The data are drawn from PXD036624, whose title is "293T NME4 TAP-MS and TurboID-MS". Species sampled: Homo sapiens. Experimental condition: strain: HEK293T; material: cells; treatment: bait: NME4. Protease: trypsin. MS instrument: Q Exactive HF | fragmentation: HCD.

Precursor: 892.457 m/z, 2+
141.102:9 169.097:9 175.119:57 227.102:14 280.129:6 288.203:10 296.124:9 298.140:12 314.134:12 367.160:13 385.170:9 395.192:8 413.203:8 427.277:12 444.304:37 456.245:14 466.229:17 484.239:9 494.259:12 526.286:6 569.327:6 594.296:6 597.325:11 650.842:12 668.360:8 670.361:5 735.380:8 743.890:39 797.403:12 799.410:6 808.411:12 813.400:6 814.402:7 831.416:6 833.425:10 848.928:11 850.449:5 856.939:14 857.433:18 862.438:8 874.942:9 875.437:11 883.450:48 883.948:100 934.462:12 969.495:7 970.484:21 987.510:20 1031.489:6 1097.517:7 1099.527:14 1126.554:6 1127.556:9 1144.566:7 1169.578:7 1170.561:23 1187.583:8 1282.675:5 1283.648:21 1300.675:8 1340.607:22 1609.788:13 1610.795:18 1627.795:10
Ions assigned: 141.10 (a2+); 169.10 (b2+); 175.12 (y1+); 227.10 (internal-PE); 280.13 (b3-H2O+); 296.12 (internal-PES-H2O); 298.14 (b3+); 314.13 (internal-PES); 367.16 (b4-H2O+); 385.17 (b4+); 413.20 (internal-PESV); 427.28 (y3-NH3+); 444.30 (y3+); 456.25 (a5+); 466.23 (b5-H2O+); 484.24 (b5+); 494.26 (y7++); 526.29 (internal-PESVL); 569.33 (a6+); 594.30 (y9++); 597.33 (b6+); 650.84 (y10++); 668.36 (b7+); 670.36 (y5-NH3+); 735.38 (y12-NH3++); 743.89 (y12++); 797.40 (b8+); 799.41 (y13-H2O++); 808.41 (y13++); 833.43 (y6-NH3+); 850.45 (y6+); 856.94 (y14++); 857.43 (y14++ isotope); 883.45 (precursor-H2O++); 883.95 (precursor-NH3++); 934.46 (b9+); 969.50 (y7-H2O+); 970.48 (y7-NH3+); 987.51 (y7+); 1097.52 (b10+); 1099.53 (y8-NH3+); 1169.58 (y9-H2O+); 1170.56 (y9-NH3+); 1187.58 (y9+); 1283.65 (y10-NH3+); 1300.68 (y10+); 1340.61 (b12+); 1609.79 (b14+); 1610.80 (b14+ isotope)
Best candidate: APESVLAEHYQDLRR
Reliability: 99%
Alternative assignments: nothing close
Modifications: none
Calculated monoisotopic mass: 1782.9013 Da
Explained intensity: 87%
Bond coverage: 12 of 14
Species: Homo sapiens
Stretches of unproven order: Q11-D12, L13-R14